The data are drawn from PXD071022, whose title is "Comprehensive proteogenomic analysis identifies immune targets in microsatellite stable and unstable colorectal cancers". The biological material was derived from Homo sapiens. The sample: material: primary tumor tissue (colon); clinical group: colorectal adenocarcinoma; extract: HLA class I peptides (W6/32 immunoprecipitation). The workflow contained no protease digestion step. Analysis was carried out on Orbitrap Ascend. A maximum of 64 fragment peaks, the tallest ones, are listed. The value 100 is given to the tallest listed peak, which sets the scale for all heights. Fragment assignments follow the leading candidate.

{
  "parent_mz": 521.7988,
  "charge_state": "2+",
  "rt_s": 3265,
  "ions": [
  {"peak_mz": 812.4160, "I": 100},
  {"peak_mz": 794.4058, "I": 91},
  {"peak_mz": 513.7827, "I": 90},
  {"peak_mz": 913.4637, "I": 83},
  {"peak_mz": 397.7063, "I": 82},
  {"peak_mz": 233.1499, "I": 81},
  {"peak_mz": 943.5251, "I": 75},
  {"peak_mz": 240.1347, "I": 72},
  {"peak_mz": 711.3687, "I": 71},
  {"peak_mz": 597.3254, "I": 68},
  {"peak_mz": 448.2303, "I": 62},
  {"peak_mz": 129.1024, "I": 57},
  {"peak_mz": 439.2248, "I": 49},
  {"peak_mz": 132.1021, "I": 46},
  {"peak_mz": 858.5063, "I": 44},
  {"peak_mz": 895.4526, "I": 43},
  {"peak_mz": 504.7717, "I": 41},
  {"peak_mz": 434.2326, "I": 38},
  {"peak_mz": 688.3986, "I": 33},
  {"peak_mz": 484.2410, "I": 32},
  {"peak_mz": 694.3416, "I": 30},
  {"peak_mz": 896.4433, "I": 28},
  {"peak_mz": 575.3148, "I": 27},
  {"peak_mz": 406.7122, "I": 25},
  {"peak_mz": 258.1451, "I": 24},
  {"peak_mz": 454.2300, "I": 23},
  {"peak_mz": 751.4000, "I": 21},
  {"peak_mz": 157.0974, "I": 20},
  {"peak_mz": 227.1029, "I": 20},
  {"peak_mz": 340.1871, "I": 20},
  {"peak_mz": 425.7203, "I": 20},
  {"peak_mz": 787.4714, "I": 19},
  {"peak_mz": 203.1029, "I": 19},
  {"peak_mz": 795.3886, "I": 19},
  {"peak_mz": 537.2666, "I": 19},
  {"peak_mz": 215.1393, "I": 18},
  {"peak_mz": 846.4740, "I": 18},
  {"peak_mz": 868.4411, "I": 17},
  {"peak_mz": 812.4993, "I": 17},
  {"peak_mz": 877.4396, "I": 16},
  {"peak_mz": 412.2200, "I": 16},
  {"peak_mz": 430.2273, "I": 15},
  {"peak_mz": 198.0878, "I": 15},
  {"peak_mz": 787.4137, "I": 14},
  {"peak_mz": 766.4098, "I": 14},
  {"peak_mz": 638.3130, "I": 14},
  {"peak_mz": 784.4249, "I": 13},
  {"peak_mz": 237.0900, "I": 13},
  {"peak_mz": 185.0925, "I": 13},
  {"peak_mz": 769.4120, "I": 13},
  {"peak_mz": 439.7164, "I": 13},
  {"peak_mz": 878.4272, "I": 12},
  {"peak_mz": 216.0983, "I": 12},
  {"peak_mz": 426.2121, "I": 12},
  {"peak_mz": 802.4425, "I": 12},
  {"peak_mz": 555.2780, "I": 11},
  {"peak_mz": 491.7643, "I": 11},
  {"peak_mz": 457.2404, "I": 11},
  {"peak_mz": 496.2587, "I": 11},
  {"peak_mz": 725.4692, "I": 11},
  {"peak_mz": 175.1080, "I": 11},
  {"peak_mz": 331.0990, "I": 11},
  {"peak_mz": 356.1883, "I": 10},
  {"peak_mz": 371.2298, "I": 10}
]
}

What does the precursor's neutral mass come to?
1041.583 Da, which is the difference m/z − 1.00728 multiplied by 2.

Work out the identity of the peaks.
132.10 y1+, 233.15 y2+, 846.47 y7+, 943.53 y8+, 454.23 b4+, 711.37 b6+, 356.19 b6++, 215.14 y2-H2O+, 694.34 b6-NH3+

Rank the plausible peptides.
VPEQRTVTL
ID confidence: almost certain

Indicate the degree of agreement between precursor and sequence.
The mass error is +1.1 ppm, as the calculated m/z is 521.7982.

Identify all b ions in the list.
b4 and b6.